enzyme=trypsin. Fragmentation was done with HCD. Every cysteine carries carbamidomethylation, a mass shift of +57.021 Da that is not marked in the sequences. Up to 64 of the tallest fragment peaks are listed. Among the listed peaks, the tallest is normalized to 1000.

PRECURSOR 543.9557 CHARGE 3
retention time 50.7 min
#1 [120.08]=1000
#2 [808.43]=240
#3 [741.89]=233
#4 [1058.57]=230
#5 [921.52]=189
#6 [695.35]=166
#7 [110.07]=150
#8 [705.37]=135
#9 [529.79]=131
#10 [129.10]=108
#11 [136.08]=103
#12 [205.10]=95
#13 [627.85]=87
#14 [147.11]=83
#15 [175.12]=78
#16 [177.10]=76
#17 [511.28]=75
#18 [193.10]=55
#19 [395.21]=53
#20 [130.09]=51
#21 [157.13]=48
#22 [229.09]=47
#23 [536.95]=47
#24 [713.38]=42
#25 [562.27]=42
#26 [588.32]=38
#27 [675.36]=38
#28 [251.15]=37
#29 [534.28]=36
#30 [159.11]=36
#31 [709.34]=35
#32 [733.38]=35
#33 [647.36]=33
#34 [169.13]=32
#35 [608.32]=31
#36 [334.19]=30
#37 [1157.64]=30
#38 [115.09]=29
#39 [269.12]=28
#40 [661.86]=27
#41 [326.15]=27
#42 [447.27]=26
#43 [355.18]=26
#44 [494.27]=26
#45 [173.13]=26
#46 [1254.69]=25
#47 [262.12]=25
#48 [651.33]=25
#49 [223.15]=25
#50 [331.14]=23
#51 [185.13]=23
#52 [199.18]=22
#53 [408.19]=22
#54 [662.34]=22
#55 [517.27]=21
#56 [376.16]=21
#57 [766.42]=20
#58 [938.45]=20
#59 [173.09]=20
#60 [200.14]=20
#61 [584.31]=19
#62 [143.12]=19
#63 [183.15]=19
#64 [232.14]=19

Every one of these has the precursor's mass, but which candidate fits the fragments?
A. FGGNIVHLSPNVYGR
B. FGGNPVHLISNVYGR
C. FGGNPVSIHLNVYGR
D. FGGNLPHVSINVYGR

Best fit: B
Series b and y, matched ions: 14 for A, 20 for B, 15 for C and 13 for D.

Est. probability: 99%
Assigned peaks:
immonium H	110.07
immonium F	120.08
immonium Y	136.08
y1	175.12
a2	177.10
b2	205.10
int. HL-CO	223.15
int. GGN	229.09
y2	232.14
int. HL	251.15
b3	262.12
int. GNP	269.12
int. GGNP	326.15
int. PVH	334.19
b7^2	355.18
b4	376.16
y3	395.21
int. PVHL	447.27
y4	494.27
y9^2	529.79
y5	608.32
y11^2	627.85
y6	695.35
b7	709.34
y13^2	713.38
y14-NH3^2	733.38
y14^2	741.89
y7	808.43
y8	921.52
y9	1058.57
y10	1157.64
y11	1254.69